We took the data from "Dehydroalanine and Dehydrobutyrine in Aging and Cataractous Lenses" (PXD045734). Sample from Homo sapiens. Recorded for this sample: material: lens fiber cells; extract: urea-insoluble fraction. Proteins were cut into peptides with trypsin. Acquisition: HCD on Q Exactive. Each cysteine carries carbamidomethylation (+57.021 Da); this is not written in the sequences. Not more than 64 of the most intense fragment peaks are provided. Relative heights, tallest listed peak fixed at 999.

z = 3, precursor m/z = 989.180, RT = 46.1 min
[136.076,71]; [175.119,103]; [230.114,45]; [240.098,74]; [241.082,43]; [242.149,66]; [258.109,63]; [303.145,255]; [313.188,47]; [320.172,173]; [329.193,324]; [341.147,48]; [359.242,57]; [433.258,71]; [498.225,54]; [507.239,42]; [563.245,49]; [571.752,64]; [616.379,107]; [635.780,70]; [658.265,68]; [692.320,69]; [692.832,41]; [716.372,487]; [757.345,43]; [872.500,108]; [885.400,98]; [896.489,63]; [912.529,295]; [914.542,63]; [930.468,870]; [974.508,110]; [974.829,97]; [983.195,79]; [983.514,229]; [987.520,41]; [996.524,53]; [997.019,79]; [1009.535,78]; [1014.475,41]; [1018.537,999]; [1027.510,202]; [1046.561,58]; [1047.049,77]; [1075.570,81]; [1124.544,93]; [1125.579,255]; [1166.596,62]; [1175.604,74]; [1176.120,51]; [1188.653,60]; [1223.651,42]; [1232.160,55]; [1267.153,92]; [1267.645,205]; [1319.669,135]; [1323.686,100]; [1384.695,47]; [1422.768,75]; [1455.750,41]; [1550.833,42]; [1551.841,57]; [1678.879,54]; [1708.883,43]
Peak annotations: 136.076 [Imm-Y], 175.119 [y1], 303.145 [b2-NH3], 320.172 [b2], 329.193 [y3], 433.258 [b3], 716.372 [b6], 912.529 [y9], 930.468 [b8], 983.514 [precursor-NH3^3], 1009.535 [y20-H2O^2], 1018.537 [y20^2], 1125.579 [y22^2], 1223.651 [b11-H2O], 1267.153 [y25^2], 1267.645 [y25^2 13C], 1319.669 [y13-NH3], 1323.686 [y26^2]
Interpretation: YRIPADVDPLTITSSLSSDGVLTVNGPR with a sodium ion in place of a proton (+21.982 Da) (unlocalised) - about even
Neutral mass: 2964.518 Da